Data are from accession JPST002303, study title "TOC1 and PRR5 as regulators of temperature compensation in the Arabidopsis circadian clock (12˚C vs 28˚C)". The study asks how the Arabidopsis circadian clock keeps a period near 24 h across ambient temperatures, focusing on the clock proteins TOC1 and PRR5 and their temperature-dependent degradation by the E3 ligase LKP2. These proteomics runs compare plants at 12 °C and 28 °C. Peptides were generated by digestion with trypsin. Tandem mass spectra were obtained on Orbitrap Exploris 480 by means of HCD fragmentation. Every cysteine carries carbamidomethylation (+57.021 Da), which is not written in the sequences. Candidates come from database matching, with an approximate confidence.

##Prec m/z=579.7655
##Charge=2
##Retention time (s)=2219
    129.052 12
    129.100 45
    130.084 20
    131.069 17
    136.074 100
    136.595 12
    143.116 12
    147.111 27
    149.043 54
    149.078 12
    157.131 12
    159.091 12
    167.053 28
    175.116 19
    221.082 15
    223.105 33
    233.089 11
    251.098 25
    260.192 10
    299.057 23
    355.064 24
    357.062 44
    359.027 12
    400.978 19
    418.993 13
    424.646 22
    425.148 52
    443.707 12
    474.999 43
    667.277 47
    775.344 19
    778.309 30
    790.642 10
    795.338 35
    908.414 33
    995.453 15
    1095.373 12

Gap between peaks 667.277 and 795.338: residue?
Subtraction gives 128.061, which matches the residue mass of glutamine (Q) (128.059).

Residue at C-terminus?
K = lysine.

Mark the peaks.
y(1)-H2O 129.100, y(1)-NH3 130.084, imm. Y 136.074, y(1) 147.111, imm. W 159.091, a(2) 223.105, b(2)-H2O 233.089, b(2) 251.098, y(5) 667.277, y(6)-NH3 778.309, y(6) 795.338, y(7) 908.414, y(8) 995.453

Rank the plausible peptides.
YSLQSSCWK
Confidence: 0.99

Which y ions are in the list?
y1, y5, y6, y7 and y8.

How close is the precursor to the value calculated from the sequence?
The error is -0.9 ppm relative to the theoretical m/z of 579.7660.

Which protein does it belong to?
E3 ubiquitin-protein ligase PRT6 (PRT6, F4KCC2), residues 922 to 930 (other genes whose proteins hold it: 3).